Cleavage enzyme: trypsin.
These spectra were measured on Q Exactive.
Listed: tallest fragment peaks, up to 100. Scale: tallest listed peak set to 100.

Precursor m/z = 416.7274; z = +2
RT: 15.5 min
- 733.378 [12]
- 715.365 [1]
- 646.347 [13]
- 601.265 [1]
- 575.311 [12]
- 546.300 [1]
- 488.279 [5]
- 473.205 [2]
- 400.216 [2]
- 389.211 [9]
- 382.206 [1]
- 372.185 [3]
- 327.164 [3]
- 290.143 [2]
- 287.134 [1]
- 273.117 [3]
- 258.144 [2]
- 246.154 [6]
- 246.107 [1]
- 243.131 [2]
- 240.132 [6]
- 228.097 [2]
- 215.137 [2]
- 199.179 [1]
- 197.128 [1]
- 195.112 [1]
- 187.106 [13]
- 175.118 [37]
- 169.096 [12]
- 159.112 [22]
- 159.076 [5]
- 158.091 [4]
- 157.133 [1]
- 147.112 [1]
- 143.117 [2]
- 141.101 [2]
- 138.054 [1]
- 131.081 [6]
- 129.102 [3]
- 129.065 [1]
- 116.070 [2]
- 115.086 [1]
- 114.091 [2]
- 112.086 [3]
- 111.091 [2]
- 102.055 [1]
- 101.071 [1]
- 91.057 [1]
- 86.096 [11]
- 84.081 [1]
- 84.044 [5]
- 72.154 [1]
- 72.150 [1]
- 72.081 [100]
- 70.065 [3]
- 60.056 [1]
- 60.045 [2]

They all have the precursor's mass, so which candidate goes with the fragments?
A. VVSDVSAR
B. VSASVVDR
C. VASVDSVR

(B)
b and y ions with a match: 3 for A, 9 for B and 4 for C.

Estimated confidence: 99%
Peaks accounted for: 60.05 = imm(S); 72.08 = imm(V); 112.09 = imm(R-NH3); 131.08 = internal SA-CO; 158.09 = y1-NH3; 159.08 = internal SA; 159.11 = a2; 169.10 = b2-H2O; 175.12 = y1; 187.11 = b2; 228.10 = internal SAS-H2O; 240.13 = b3-H2O; 246.11 = internal SAS; 258.14 = b3; 273.12 = y2-NH3; 290.14 = y2; 327.16 = b4-H2O; 372.19 = y3-NH3; 389.21 = y3; 488.28 = y4; 575.31 = y5; 646.35 = y6; 715.37 = y7-H2O; 733.38 = y7